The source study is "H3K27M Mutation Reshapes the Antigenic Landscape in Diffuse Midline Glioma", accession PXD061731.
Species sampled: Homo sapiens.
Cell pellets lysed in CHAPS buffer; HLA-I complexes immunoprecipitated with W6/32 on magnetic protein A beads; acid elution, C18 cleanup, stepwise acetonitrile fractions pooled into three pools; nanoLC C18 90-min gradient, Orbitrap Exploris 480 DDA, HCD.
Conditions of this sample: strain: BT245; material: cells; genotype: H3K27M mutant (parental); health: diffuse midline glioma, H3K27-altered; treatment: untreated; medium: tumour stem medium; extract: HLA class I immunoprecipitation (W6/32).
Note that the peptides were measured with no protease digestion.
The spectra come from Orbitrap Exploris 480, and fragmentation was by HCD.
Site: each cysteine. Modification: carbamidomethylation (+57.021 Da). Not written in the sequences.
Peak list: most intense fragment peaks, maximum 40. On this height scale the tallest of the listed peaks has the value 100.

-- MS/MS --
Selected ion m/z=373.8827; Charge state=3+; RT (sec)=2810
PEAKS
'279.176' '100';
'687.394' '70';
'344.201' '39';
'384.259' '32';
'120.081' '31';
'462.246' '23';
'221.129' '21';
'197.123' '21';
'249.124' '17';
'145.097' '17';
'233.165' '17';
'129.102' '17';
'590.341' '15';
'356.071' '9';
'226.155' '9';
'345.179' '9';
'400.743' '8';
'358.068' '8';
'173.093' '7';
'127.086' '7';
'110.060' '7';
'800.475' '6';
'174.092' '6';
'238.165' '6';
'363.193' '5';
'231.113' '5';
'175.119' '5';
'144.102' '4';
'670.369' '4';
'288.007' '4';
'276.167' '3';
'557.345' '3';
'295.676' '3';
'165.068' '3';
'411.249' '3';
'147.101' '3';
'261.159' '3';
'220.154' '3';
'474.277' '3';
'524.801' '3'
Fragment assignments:
175.119 → y1 +R
276.167 → y2 +T
462.246 → y3 +W
590.341 → y4 +K
295.676 → y4++
687.394 → y5 +P
344.201 → y5++
800.475 → y6 +L
400.743 → y6++
474.277 → y7++ +F
524.801 → y8++ +T
173.093 → b2 +AT
670.369 → y5-NH3
145.097 → a2
221.129 → internal TF-CO
226.155 → internal PK
231.113 → internal TF-H2O
233.165 → internal FL-CO
249.124 → internal TF
261.159 → internal FL
120.081 → immonium F
Candidate sequences: {"ATFLPKWTR": "99%"}
Calculated mass: 1118.6237 Da | Mass error: +2.3 ppm | Intensity explained: 55% | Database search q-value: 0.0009 | Protein: Sterol 26-hydroxylase, mitochondrial (CYP27A1, Q02318) | Protein positions: 254-262 | Precursor neutral mass: 1118.626 Da